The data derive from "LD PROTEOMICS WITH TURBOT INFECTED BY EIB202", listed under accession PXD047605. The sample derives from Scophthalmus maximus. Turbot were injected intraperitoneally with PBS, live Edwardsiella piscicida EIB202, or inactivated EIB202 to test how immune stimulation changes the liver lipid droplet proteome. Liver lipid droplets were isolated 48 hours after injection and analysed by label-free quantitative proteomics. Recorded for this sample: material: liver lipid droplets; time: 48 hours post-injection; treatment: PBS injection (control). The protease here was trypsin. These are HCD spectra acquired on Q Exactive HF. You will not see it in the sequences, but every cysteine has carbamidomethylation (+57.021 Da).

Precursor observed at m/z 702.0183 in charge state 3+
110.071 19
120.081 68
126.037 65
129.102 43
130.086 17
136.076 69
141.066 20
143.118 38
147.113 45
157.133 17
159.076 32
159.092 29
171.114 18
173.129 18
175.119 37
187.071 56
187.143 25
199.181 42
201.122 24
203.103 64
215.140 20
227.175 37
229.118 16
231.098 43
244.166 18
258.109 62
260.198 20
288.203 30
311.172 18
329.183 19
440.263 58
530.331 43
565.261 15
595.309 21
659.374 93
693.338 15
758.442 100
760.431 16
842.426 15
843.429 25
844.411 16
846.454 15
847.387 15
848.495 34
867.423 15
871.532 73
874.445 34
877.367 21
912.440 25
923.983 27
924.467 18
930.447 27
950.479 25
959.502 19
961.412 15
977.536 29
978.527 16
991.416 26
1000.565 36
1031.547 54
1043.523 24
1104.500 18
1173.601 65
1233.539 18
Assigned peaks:
  175.119 y1 +R
  288.203 y2 +I
  530.331 y4 +LE
  659.374 y5 +E
  758.442 y6 +V
  871.532 y7 +L
  1000.565 y8 +E
  874.445 y14^2+
  923.983 y15^2+ +V
  959.502 y16^2+ +A
  187.071 b2 +AD
  258.109 b3 +A
  991.416 b9
  1104.500 b10 +L
  1233.539 b11 +E
  844.411 b15^2+
  950.479 y16-H2O^2+
  159.076 a2
Suggested sequence: ADAVDDKEM(ox)LELVELEIR, probability 99%
Formula: C89H150N22O34S | Bond coverage: 12 of 17 | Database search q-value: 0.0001 | Neutral mass: 2103.033 Da | Residues whose order the peaks leave open: A1-D2, D5-M9